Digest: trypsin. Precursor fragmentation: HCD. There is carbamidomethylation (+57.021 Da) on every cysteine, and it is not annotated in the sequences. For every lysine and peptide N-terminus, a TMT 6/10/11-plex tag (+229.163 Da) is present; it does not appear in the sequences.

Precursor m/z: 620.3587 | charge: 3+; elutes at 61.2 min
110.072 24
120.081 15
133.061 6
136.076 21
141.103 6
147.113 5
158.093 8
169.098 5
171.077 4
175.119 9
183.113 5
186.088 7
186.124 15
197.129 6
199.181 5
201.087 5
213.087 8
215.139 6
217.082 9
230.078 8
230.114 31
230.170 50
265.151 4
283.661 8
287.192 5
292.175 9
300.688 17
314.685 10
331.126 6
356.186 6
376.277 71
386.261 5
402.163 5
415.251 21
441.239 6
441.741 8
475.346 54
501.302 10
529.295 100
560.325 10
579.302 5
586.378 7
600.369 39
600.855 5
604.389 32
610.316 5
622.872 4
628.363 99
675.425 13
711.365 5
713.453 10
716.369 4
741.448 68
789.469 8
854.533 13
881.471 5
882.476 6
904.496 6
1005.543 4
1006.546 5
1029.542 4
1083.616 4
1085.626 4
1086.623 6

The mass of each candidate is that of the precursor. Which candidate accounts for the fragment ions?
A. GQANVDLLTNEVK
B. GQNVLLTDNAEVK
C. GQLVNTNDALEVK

Candidate B: GQNVLLTDNAEVK. The b and y ion matches total 5 for A, 13 for B and 6 for C.

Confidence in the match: high
Interpreted peaks: 158.093 is internal NA-CO, 186.088 is internal NA, 197.129 is internal LT-H2O, 201.087 is internal AE, 215.139 is internal LT, 217.082 is internal TD, 230.078 is internal DN, 230.170 is intact tag, 287.192 is b1, 331.126 is internal TDN, 376.277 is y1, 402.163 is internal TDNA, 415.251 is b2, 475.346 is y2, 501.302 is a3, 529.295 is b3, 586.378 is y3-H2O, 600.369 is a4, 604.389 is y3, 628.363 is b4, 675.425 is y4, 713.453 is a5, 741.448 is b5, 789.469 is y5, 854.533 is b6, 904.496 is y6, 1005.543 is y7, 1006.546 is y7 13C